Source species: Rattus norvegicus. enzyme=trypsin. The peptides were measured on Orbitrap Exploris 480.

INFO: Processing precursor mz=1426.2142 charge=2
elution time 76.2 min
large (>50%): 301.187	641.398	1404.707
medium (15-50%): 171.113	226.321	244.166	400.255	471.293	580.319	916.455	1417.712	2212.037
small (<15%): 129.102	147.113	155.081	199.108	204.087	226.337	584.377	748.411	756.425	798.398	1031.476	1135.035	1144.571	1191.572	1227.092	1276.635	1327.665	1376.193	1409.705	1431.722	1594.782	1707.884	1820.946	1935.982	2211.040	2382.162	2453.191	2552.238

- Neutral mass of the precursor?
  From (m/z − 1.00728) × 2 we get 2850.414 Da.

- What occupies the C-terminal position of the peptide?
  Lysine, K.

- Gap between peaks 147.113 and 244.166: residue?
  Spacing 97.053 -> proline (P), residue mass 97.053.

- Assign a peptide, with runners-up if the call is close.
    TPPQRPAPQGC(cam)LQYILDC(cam)N(deam)GIAVGPK, probability 0.99

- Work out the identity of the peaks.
    147.11 y1
  244.17 y2
  301.19 y3
  400.26 y4
  471.29 y5
  584.38 y6
  641.40 y7
  756.43 y8
  916.46 y9
  1031.48 y10
  1144.57 y11
  199.11 b2
  580.32 b5
  748.41 b7
  1431.72 b13
  1594.78 b14
  1820.95 b16
  1935.98 b17
  2211.04 b19
  129.10 y1-H2O
  171.11 a2
  1417.71 parent-NH3^2
  155.08 int GP

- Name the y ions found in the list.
  y1, y2, y3, y4, y5, y6, y7, y8, y9, y10 and y11.

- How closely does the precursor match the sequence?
  The calculated m/z is 1426.2151, so the error is -0.6 ppm.

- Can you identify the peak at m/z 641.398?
  At m/z 641.398: y7, corresponding to the last 7 residues (GIAVGPK), charge 1+.

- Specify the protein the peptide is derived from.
  Synapsin-2 (Syn2, A6IKY0), residues 449 to 474.